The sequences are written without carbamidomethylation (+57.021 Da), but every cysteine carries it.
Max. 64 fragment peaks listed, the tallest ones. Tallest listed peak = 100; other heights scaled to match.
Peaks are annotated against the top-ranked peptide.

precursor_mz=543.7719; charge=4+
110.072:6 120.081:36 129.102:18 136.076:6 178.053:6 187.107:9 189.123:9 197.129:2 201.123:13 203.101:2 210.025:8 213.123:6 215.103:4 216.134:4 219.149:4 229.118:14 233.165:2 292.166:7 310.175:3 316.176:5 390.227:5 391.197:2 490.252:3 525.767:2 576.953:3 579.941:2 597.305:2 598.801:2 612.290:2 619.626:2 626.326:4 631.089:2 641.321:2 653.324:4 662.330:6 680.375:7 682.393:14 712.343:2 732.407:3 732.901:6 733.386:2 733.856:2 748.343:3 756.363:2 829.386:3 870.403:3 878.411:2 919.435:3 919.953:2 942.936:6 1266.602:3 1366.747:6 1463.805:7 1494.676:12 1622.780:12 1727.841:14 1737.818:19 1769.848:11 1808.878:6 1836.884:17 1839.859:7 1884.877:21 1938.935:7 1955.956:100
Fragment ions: [(189.12, "y2"), (576.95, "y15^3"), (229.12, "b2"), (612.29, "b10^2"), (712.34, "b12^2"), (1494.68, "b13"), (1622.78, "b14"), (1737.82, "b15"), (579.94, "b15^3"), (1836.88, "b16"), (732.41, "y7-NH3"), (919.95, "y16-H2O^2"), (641.32, "b6-NH3"), (201.12, "a2"), (1808.88, "a16"), (120.08, "F immonium"), (136.08, "Y immonium")]
Ranking:
1. VESKDVCKNYAEAKDVFLG | secure, 99%
PTMs: only the fixed ones; Elemental formula: C95H150N24O32S; Calculated monoisotopic mass: 2171.0569 Da; Mass error: +0.7 ppm; Cleavages seen: 9 of 18; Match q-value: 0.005; Protein's organism: Homo sapiens; Order not fixed by the main ion series: V1-E2, S3-K4, D5-Y10, A11-E12, L18-G19

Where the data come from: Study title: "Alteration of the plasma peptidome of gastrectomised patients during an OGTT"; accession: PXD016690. organism=Homo sapiens. Sample details: material: blood plasma; extract: acetonitrile precipitation and HLB solid-phase extraction (peptides). Digestion enzyme: none used. These spectra were measured on Q Exactive.